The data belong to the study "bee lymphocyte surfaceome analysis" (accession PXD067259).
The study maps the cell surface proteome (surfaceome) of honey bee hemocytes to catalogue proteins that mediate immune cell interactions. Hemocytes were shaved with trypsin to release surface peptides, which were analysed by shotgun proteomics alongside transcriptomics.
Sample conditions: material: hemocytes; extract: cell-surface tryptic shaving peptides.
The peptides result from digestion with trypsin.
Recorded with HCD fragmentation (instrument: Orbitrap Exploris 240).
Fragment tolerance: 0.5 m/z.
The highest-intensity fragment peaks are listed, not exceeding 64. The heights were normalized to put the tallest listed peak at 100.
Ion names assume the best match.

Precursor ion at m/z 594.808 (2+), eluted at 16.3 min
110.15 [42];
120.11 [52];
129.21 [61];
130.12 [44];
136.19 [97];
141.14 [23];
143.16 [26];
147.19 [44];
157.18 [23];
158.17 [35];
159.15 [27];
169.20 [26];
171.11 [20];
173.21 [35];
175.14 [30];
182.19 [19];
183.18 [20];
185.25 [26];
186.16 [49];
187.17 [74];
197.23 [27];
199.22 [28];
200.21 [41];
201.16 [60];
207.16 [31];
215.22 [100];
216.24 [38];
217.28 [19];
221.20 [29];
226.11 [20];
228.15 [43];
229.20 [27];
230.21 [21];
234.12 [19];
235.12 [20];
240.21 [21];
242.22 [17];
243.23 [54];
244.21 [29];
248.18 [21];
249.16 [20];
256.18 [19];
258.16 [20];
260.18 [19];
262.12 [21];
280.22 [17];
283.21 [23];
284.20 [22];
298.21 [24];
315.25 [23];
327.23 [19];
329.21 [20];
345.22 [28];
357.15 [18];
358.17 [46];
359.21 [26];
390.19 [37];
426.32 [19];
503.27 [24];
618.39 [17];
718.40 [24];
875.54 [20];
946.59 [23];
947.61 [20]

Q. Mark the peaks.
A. 147.19 (y1 +K) | 390.19 (y3 +NE) | 503.27 (y4 +I) | 718.40 (y6 +TN) | 946.59 (y8 +DL) | 243.23 (b2 +IE) | 358.17 (b3 +D) | 129.21 (y1-H2O) | 258.16 (y2-H2O) | 215.22 (a2)

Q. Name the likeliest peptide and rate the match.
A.
  IEDLTNINEK, 99%

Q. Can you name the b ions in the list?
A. b2 and b3.

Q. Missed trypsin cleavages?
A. None present.

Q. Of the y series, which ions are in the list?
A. y1, y3, y4, y6 and y8.